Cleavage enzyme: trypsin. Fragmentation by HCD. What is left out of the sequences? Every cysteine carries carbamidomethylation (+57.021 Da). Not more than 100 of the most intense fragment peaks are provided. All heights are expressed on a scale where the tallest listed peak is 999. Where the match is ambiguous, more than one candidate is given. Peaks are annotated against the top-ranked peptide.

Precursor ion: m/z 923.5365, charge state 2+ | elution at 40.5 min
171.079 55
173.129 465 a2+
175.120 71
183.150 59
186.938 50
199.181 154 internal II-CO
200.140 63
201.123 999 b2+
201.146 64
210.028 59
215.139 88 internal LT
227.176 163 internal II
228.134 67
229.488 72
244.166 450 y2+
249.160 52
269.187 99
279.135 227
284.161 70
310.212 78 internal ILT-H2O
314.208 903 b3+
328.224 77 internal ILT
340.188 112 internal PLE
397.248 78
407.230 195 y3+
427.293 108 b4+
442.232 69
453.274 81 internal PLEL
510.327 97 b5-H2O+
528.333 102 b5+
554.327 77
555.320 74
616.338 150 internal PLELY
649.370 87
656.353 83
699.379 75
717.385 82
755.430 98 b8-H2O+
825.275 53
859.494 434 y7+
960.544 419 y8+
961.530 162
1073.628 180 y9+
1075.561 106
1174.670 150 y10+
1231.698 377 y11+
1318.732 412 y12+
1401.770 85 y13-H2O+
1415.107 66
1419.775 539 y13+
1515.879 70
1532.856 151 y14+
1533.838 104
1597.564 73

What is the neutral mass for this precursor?
The m/z less the proton mass (1.00728), all multiplied by 2, is 1845.058 Da.

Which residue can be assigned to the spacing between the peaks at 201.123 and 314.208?
A residue mass of 113.084, that of leucine or isoleucine (L/I), matches the observed gap of 113.085.

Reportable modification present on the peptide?
No modifications to list.

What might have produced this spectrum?
  SIILTSGTITPLELYPK: 99%

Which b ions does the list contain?
b2, b3, b4 and b5.

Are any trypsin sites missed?
None.

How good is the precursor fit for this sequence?
Theory gives m/z 923.5322; the error is then +4.6 ppm.

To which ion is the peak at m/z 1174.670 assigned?
The peak at m/z 1174.670 comes from y10+, that is, the last 10 residues (TITPLELYPK), charge 1+.